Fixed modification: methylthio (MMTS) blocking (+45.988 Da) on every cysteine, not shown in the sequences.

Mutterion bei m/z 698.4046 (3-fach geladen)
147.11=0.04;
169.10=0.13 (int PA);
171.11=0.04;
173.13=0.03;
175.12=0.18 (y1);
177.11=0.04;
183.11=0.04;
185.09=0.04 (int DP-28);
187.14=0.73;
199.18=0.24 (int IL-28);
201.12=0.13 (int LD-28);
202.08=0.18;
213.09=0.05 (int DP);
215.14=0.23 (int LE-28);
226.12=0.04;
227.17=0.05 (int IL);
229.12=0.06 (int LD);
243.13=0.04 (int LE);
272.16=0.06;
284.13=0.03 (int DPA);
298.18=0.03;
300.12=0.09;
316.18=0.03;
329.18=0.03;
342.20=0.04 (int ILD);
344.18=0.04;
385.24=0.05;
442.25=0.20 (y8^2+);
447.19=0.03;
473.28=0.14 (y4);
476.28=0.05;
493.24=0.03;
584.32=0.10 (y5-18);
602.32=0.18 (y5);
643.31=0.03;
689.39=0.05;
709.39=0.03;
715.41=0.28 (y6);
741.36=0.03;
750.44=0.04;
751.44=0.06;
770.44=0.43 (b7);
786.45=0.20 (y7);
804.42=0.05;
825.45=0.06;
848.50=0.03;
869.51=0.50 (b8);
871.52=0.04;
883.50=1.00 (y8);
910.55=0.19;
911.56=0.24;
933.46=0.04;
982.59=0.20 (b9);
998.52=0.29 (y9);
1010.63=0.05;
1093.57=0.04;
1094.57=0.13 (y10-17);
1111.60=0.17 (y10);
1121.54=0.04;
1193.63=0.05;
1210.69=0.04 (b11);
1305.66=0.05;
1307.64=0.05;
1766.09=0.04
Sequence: KLVNESVVILDPALENALR (prob. 99%)
Modified residues: none; Calculated mass: 2092.1892 Da; Bond coverage: 10 of 18; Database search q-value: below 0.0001; Taxon: Saccharomyces cerevisiae; Order taken from the database: K1-V7, N16-L18

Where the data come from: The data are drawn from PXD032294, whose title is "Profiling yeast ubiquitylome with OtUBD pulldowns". Sample origin: Saccharomyces cerevisiae. Conditions of this sample: material: whole cell lysate, affinity pulldown eluate; medium: YPD; time: mid-exponential phase. The digesting enzyme was trypsin. Spectra were acquired on Q Exactive.